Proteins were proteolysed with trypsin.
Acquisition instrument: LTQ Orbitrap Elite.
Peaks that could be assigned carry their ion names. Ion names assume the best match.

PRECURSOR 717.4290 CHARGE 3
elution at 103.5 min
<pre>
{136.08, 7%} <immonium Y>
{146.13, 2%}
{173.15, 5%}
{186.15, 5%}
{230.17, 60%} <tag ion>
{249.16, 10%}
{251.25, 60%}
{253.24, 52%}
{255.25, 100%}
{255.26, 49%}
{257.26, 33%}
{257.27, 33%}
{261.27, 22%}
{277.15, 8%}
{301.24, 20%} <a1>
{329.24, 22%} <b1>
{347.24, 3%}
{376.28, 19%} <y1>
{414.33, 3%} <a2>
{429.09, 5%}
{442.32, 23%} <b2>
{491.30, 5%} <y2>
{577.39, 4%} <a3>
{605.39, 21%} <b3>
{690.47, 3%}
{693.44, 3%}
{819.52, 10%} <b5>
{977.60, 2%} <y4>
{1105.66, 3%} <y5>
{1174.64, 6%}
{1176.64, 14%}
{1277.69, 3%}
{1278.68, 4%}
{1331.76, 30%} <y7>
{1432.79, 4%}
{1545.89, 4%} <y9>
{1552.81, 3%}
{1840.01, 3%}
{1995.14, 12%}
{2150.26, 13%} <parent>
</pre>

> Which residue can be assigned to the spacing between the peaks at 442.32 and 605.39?
The residue mass of tyrosine (Y) is 163.06, which matches the gap of 163.07.

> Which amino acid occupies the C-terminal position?
K = lysine.

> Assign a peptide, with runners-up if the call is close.
1. [+229.1629]-VLYLTPEQEK[+229.1629]DK[+229.1629], probability 0.99